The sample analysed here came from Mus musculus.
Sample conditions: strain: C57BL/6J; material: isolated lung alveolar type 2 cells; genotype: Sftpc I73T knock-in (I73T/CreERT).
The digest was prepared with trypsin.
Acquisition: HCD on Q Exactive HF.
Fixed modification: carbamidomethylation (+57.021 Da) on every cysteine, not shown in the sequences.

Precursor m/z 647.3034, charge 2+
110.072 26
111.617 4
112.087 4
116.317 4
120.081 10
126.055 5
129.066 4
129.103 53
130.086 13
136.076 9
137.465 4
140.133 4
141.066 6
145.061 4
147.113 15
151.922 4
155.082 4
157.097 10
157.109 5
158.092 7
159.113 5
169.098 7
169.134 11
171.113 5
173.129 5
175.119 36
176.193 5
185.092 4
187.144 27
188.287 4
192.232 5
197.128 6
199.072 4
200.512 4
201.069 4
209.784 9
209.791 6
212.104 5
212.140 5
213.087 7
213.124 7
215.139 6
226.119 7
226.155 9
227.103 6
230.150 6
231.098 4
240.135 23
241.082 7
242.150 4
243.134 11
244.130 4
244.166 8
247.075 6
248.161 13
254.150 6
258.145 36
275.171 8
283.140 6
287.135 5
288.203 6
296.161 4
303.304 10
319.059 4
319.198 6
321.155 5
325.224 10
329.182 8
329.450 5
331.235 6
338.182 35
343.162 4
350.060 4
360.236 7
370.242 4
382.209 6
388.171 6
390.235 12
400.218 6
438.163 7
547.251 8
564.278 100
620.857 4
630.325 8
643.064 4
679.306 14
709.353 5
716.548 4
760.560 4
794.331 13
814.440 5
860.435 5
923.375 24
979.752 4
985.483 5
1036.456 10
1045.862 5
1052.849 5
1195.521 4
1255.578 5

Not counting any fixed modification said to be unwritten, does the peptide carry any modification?
No modification to report.

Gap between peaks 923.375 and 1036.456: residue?
A residue mass of 113.084, that of leucine or isoleucine (L/I), matches the observed gap of 113.081.

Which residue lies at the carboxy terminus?
Arginine (R).

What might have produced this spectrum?
* VGTIEDDPEYR, 0.99

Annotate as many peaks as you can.
175.119	y1 +R
338.182	y2 +Y
564.278	y4 +PE
679.306	y5 +D
794.331	y6 +D
923.375	y7 +E
1036.456	y8 +I
157.097	b2 +VG
258.145	b3 +T
157.109	y1-H2O
158.092	y1-NH3
321.155	y2-NH3
547.251	y4-NH3
240.135	b3-H2O
129.103	a2
230.150	a3
185.092	int(DP-CO)
187.144	int(TI-CO)
197.128	int(TI-H2O)
213.087	int(DP)
215.139	int(TI)
227.103	int(PE)
243.134	int(IE)
112.087	Imm-R-NH3
136.076	Imm-Y

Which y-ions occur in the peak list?
y1, y2, y4, y5, y6, y7 and y8.

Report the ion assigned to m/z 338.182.
The peak at m/z 338.182 is y2: the last 2 residues (YR), charge 1+.

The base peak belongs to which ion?
The ion y4 gives the peak at m/z 564.278; it corresponds to the last 4 residues (PEYR), charge 1+.